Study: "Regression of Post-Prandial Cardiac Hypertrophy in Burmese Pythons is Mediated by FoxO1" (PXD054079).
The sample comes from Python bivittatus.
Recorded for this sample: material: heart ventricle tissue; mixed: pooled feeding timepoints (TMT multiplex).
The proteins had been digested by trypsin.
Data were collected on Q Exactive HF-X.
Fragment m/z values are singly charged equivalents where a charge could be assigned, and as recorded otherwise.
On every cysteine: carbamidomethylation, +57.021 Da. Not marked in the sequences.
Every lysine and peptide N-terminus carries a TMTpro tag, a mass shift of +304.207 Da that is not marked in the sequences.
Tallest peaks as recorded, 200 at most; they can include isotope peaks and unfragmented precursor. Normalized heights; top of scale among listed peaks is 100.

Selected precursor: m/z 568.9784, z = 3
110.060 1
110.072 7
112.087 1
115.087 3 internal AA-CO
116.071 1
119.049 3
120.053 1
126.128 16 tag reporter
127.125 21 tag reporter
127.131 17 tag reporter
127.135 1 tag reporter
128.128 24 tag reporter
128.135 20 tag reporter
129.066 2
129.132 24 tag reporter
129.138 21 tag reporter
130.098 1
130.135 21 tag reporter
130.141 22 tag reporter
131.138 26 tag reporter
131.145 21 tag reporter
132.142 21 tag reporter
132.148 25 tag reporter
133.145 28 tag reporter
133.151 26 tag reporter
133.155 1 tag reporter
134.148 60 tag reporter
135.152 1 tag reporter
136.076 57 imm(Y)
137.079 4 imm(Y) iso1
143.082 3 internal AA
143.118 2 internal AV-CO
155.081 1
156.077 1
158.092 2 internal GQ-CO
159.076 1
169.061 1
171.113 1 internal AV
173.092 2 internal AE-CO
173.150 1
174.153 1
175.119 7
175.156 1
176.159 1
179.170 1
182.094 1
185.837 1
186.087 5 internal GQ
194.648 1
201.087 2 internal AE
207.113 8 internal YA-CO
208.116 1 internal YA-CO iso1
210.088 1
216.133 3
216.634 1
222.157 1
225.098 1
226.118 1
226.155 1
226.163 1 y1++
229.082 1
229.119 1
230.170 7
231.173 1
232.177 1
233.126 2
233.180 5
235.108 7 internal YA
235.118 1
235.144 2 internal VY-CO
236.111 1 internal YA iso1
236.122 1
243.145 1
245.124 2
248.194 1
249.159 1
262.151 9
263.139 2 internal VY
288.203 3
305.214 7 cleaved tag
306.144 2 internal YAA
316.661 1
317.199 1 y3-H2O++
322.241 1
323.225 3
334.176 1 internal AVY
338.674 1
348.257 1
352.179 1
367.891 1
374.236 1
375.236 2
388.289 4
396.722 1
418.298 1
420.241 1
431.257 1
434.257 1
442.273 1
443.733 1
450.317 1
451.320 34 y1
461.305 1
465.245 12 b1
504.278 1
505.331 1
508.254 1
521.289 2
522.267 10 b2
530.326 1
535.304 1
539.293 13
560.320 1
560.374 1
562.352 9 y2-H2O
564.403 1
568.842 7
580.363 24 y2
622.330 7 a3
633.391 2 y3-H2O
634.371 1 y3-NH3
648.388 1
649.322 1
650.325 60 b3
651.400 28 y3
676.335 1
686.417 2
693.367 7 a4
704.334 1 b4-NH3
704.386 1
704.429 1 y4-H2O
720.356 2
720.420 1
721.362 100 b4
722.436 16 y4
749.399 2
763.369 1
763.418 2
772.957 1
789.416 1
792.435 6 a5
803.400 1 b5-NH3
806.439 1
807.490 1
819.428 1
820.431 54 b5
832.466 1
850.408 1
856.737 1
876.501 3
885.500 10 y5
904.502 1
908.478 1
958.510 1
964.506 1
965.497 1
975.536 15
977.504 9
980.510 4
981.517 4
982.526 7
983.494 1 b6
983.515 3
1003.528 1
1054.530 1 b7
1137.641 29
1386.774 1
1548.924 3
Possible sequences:
#1 CGQAVYAAEK 0.99
Elemental formula: C62[13C]14H123N15[15N]4O22S
Precursor mass error: -1.6 ppm
Intensity explained: 80%
Backbone bonds with an ion: 9 of 9
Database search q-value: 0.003
Stretches of unproven order: none